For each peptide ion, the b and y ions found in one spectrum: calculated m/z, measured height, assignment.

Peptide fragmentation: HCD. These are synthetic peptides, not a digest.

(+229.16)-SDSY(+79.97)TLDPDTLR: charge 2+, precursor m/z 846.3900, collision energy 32
175.1190 [11%] (y1)
288.2030 [2%] (y2)
317.2022 [4%] (b1)
389.2507 [24%] (y3)
432.2292 [15%] (b2)
519.2612 [3%] (b3)
601.3304 [100%] (y5)
716.3574 [1%] (y6)
762.2909 [2%] (b4)
863.3386 [3%] (b5)
976.4226 [3%] (b6)
1091.4496 [44%] (b7)
1260.5508 [2%] (y10)
1303.5293 [3%] (b9)

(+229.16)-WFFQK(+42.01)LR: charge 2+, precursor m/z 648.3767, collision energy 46
175.1190 [100%] (y1)
288.2030 [16%] (y2)
416.2495 [75%] (b1)
458.3085 [10%] (y3)
563.3179 [66%] (b2)
586.3671 [9%] (y4)
710.3864 [28%] (b3)
733.4355 [10%] (y5)
838.4449 [21%] (b4)
880.5040 [15%] (y6)
1008.5505 [2%] (b5)

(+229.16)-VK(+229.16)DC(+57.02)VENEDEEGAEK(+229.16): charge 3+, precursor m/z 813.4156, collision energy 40
329.2386 [18%] (b1)
343.7519 [7%] (b2^2)
376.2757 [56%] (y1)
401.2654 [100%] (b3^2)
481.2807 [41%] (b4^2)
505.3183 [32%] (y2)
530.8149 [18%] (b5^2)
576.3555 [17%] (y3)
595.3362 [32%] (b6^2)
633.3769 [55%] (y4)
652.3577 [28%] (b7^2)
686.4965 [5%] (b2)
716.8790 [11%] (b8^2)
762.4195 [24%] (y5)
774.3925 [33%] (b9^2)
801.5234 [18%] (b3)
838.9137 [9%] (b10^2)
891.4621 [21%] (y6)
931.9457 [3%] (b12^2)
961.5541 [7%] (b4)
1006.4890 [16%] (y7)
1055.5042 [2%] (y14^2)
1060.6226 [4%] (b5)
1135.5316 [6%] (y8)
1189.6652 [6%] (b6)
1249.5746 [7%] (y9)
1303.7080 [4%] (b7)
1378.6172 [4%] (y10)
1432.7506 [1%] (b8)
1477.6855 [2%] (y11)
1547.7776 [3%] (b9)
1637.7162 [2%] (y12)

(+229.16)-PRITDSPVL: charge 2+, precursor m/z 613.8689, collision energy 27
132.1019 [3%] (y1)
231.1703 [1%] (y2)
328.2231 [7%] (y3)
406.7450 [42%] (b5^2)
415.2551 [5%] (y4)
450.2610 [10%] (b6^2)
450.7611 [1%] (y8^2)
498.7874 [18%] (b7^2)
548.3217 [100%] (b8^2)
812.4828 [7%] (b5)
899.5148 [8%] (b6)
900.5149 [3%] (y8)
1095.6360 [3%] (b8)

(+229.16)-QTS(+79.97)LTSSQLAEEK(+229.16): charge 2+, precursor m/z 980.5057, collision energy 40
358.2288 [100%] (b1)
376.2757 [90%] (y1)
459.2765 [30%] (b2)
505.3183 [52%] (y2)
634.3609 [38%] (y3)
705.3980 [48%] (y4)
818.4821 [25%] (y5)
946.5406 [10%] (y6)
1033.5728 [10%] (y7)
1120.6047 [12%] (y8)
1221.6525 [10%] (y9)

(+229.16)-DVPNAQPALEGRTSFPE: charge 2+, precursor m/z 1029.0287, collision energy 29
245.1132 [24%] (y2)
345.1971 [94%] (b1)
392.1816 [4%] (y3)
444.2656 [100%] (b2)
541.3184 [4%] (b3)
655.3613 [12%] (b4)
726.3984 [15%] (b5)
736.3624 [1%] (y6)
739.4017 [8%] (b12^2)
789.9255 [4%] (b13^2)
793.3839 [22%] (y7)
807.3995 [6%] (y15^2)
833.4415 [10%] (b14^2)
854.4570 [48%] (b6)
856.9338 [2%] (y16^2)
906.9757 [27%] (b15^2)
922.4265 [6%] (y8)
951.5097 [1%] (b7)
955.5021 [5%] (b16^2)
1022.5468 [5%] (b8)
1035.5105 [4%] (y9)
1106.5476 [2%] (y10)
1135.6309 [4%] (b9)
1203.6005 [42%] (y11)
1264.6735 [6%] (b10)
1331.6591 [6%] (y12)
1402.6962 [4%] (y13)
1516.7390 [3%] (y14)
1613.7919 [38%] (y15)
1712.8602 [9%] (y16)

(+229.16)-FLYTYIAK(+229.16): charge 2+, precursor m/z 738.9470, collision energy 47
376.2757 [22%] (y1)
377.2386 [100%] (b1)
447.3128 [23%] (y2)
490.3227 [41%] (b2)
560.3969 [8%] (y3)
653.3860 [24%] (b3)
723.4603 [4%] (y4)
754.4337 [16%] (b4)
824.5079 [10%] (y5)
917.4970 [4%] (b5)

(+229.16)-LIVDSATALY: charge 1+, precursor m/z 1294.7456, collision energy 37
295.1652 [1%] (y2)
343.2543 [92%] (b1)
456.3383 [77%] (b2)
555.4067 [29%] (b3)
670.4337 [100%] (b4)
757.4657 [46%] (b5)
828.5028 [32%] (b6)
929.5505 [30%] (b7)
1000.5876 [11%] (b8)
1113.6716 [4%] (b9)